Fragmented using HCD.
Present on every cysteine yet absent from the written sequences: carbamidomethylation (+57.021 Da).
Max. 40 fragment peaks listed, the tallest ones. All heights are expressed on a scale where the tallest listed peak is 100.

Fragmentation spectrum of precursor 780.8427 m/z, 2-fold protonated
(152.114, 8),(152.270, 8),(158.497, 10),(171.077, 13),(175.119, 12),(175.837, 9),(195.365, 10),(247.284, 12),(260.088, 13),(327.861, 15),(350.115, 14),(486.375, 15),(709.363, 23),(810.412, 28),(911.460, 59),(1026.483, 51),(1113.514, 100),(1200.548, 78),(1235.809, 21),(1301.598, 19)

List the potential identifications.
DGSTSSDTTSNSFVR
Est. probability: 0.99

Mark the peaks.
ion	m/z
y1	175.119
b3	260.088
y6	709.363
y7	810.412
y8	911.460
y9	1026.483
y10	1113.514
y11	1200.548
y12	1301.598

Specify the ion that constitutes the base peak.
The peak at m/z 1113.514 comes from y10, that is, the last 10 residues (SDTTSNSFVR), charge 1+.

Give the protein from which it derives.
Voltage-dependent L-type calcium channel subunit beta-1 (CACNB1, Q02641), residues 42 to 56; number of other genes with the same peptide: 1.

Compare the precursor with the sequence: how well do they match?
The calculated m/z is 780.8423, so the error is +0.6 ppm.